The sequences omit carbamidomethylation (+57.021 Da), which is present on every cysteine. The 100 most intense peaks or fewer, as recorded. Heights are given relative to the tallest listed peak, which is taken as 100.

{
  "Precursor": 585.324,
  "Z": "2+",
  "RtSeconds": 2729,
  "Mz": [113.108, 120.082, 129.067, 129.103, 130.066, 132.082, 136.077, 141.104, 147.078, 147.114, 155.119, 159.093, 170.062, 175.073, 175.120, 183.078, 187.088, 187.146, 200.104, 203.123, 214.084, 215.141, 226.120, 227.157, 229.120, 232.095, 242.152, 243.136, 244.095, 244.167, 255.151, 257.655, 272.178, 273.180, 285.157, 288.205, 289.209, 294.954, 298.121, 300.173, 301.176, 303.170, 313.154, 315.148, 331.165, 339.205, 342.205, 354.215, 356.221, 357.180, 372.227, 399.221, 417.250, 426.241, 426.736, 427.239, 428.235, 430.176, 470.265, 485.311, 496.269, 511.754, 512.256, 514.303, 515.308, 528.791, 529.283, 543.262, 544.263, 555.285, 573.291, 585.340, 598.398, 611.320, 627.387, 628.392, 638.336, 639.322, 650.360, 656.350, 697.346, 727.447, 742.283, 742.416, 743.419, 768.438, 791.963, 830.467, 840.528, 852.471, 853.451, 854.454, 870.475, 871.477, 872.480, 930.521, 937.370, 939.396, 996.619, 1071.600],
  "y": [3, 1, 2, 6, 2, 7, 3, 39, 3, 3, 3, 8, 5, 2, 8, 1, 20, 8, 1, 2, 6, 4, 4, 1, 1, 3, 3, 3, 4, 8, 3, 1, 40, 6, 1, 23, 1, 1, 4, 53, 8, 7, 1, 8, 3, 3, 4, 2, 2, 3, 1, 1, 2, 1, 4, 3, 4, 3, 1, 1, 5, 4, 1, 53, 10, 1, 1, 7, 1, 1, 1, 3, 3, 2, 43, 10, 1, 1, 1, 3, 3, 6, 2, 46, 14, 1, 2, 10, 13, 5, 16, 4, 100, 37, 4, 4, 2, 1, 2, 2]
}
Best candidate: LWQDLPEIR - near certain
PTMs: none | Molecular formula: C54H84N14O15 | Calculated mass: 1168.6241 Da | Share of listed intensity explained: 69% | From protein: Ephexin-1 (NGEF, Q8N5V2) | Residues the ladder does not order: L1-W2
Ion assignments:
- 870.48: y7
- 300.17: b2
- 514.30: y4
- 742.42: y6
- 627.39: y5
- 272.18: a2
- 871.48: y7 isotope
- 288.21: y2
- 853.45: y7-NH3
- 743.42: y6 isotope
- 628.39: y5 isotope
- 515.31: y4 isotope
- 315.15: int. WQ
- 159.09: imm W
- 301.18: b2 isotope
- 175.12: y1
- 543.26: b4
- 273.18: a2 isotope
- 852.47: y7-H2O
- 872.48: y7 2nd isotope
- 854.45: y7-NH3 isotope
- 426.74: y7-H2O++
- 215.14: int. EI-CO
- 244.10: int. QD
- 428.24: b3
- 243.14: int. EI
- 656.35: b5
- 357.18: int. QDL
- 427.24: y7-H2O++ isotope
- 430.18: int. WQD
- 417.25: y3
- 229.12: int. DL
- 257.66: y4++
- 289.21: y2 isotope
- 544.26: b4 isotope
- 639.32: b5-NH3
- 638.34: b5-H2O

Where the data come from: Source species: Homo sapiens. The peptide ions were fragmented by HCD.